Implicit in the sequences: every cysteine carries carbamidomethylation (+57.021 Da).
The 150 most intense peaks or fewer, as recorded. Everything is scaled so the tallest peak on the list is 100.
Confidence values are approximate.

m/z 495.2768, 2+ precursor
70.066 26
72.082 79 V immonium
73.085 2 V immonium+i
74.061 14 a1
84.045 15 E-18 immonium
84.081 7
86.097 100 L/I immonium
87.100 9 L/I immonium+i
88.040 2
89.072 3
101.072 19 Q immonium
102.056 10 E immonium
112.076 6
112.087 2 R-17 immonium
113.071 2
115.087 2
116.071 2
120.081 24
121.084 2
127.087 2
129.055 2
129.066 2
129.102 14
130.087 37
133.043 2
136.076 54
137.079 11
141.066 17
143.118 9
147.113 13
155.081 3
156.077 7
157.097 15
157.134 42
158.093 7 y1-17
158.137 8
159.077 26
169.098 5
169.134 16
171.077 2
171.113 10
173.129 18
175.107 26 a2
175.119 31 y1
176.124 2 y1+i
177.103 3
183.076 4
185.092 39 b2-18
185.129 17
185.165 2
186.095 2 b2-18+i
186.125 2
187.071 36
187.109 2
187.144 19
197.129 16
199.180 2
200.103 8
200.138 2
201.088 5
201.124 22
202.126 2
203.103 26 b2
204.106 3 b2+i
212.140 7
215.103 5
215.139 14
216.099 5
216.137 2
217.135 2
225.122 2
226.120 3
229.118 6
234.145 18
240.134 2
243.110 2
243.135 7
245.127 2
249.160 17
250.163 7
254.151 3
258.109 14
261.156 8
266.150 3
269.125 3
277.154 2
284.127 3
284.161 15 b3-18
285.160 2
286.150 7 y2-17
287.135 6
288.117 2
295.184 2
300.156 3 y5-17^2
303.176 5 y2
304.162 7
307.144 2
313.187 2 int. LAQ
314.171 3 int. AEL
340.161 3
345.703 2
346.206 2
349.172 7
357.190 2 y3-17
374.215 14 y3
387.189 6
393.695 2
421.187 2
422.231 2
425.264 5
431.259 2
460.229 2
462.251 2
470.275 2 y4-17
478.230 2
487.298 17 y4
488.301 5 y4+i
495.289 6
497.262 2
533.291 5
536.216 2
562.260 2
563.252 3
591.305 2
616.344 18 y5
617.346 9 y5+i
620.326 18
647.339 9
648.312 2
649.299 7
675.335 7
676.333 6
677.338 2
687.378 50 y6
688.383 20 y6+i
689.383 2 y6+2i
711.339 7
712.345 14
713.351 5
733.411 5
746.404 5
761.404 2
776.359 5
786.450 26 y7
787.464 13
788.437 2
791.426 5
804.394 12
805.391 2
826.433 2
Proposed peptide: TTVAELAQR with an M+1 precursor [highly likely, 90%] / KMVKEAQR [less likely, 5%]
Modifications: none; Chemical formula: C41H73N13O15; Matched intensity: 40%; Bond coverage: 7 of 8; Measured neutral mass: 988.539 Da (M+1 peak); Order not fixed by the main ion series: none
Apparently also in the isolation window: GEALSALDSK (2+, m/z 495.76): 147.113 y1 | 187.071 b2 | 234.145 y2 | 258.109 b3 | 349.172 y3 | 533.291 y5 | 620.326 y6 | 733.411 y7

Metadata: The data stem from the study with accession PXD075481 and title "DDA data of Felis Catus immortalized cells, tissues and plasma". The analysed material came from Felis catus. Sample conditions: material: brain tissue; health: healthy. The proteins were cleaved with trypsin. The instrument was Q Exactive HF, and the fragmentation method was HCD.